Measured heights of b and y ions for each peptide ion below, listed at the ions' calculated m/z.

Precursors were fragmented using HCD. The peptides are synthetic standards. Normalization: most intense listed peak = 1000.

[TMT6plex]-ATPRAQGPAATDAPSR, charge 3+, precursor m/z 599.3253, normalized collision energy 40
    175.119  240 = y1
    262.151  20 = y2
    301.207  80 = b1
    328.208  70 = b4^2
    359.204  100 = y3
    363.727  20 = b5^2
    402.255  200 = b2
    427.756  30 = b6^2
    430.241  1000 = y4
    443.225  20 = y9^2
    456.267  60 = b7^2
    504.793  20 = b8^2
    540.312  90 = b9^2
    545.268  50 = y5
    575.830  90 = b10^2
    626.354  70 = b11^2
    646.315  90 = y6
    683.867  990 = b12^2
    697.860  50 = y14^2
    717.353  110 = y7
    719.386  140 = b13^2
    748.384  20 = y15^2
    788.390  80 = y8
    811.428  50 = b15^2
    885.442  130 = y9
    911.526  10 = b7
    942.464  140 = y10
    1070.522  30 = y11
    1141.560  60 = y12
    1366.728  20 = b12

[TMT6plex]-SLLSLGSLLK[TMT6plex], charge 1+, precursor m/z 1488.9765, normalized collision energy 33
    376.276  760 = y1
    489.360  510 = y2
    543.370  400 = b3
    630.402  510 = b4
    743.486  610 = b5
    746.497  580 = y5
    859.581  400 = y6
    887.540  600 = b7
    946.613  700 = y7
    1000.624  690 = b8
    1113.708  1000 = b9

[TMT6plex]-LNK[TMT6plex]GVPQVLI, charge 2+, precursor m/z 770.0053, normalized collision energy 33
    245.186  40 = y2
    343.254  40 = b1
    344.254  10 = y3
    457.297  10 = b2
    485.826  460 = b5^2
    534.352  30 = b6^2
    569.366  150 = y5
    598.382  860 = b7^2
    598.882  310 = y9^2
    647.916  1000 = b8^2
    704.458  640 = b9^2
    814.555  20 = b3
    871.577  40 = b4
    970.645  240 = b5
    1195.756  20 = b7
    1196.756  20 = y9
    1294.825  10 = b8

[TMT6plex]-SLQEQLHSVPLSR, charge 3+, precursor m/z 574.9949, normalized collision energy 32
    175.119  160 = y1
    262.151  20 = y2
    317.202  60 = b1
    375.235  10 = y3
    398.227  450 = y7^2
    430.286  170 = b2
    472.288  660 = y4
    533.298  270 = b7^2
    558.345  320 = b3
    571.356  280 = y5
    576.814  270 = b8^2
    583.320  20 = y10^2
    626.348  230 = b9^2
    647.349  10 = y11^2
    658.388  1000 = y6
    674.875  20 = b10^2
    687.387  380 = b4
    703.891  20 = y12^2
    731.417  30 = b11^2
    774.933  40 = b12^2
    795.447  600 = y7
    815.446  690 = b5
    908.531  120 = y8
    928.530  470 = b6
    1036.590  40 = y9
    1165.632  10 = y10
    1251.689  10 = b9

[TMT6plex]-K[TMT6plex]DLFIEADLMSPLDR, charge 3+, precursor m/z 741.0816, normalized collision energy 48
    175.119  360 = y1
    290.146  30 = y2
    294.218  30 = b1^2
    351.731  1000 = b2^2
    408.273  190 = b3^2
    481.807  140 = b4^2
    500.283  60 = y4
    538.349  40 = b5^2
    587.315  30 = y5
    587.428  20 = b1
    602.871  50 = b6^2
    638.389  10 = b7^2
    695.903  80 = b8^2
    702.455  70 = b2
    718.355  20 = y6
    815.539  20 = b3
    831.439  50 = y7
    962.608  20 = b4
    1017.503  10 = y9